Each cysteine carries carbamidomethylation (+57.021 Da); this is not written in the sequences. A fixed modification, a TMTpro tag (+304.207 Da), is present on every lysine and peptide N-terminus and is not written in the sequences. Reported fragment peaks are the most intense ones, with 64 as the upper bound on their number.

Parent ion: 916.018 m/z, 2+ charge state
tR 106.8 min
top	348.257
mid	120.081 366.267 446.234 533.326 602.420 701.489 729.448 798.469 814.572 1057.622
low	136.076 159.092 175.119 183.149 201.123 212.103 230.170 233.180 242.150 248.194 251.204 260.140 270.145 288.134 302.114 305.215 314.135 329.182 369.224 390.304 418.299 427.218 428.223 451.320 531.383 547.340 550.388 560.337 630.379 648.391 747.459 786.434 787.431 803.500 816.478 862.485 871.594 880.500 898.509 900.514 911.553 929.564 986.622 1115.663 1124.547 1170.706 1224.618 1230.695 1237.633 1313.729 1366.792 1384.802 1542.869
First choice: LDPVSLQILQTWN
Confidence: very strong
Modified residues: only the fixed ones; Calculated monoisotopic mass: 1830.0212 Da; Cleavages seen: 8 of 12; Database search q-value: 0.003; Protein match: Noelin (Olfm1, Q62609); Location: 382-394
Annotated peaks:
418.299: b1
533.326: b2
630.379: b3
729.448: b4
816.478: b5
929.564: b6
1057.622: b7
1170.706: b8
302.114: y2-NH3
798.469: b5-H2O
911.553: b6-H2O
390.304: a1
329.182: int(SLQ)
159.092: imm(W)
305.215: intact tag

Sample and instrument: Sample source (organism): Rattus norvegicus. Recorded for this sample: material: hippocampus; time: young adult (8 weeks old at start); tmt mix: ethanol gavage and water gavage rats; fraction: 12. The digest was prepared with trypsin. The mass spectrometer used for acquisition was Q Exactive HF.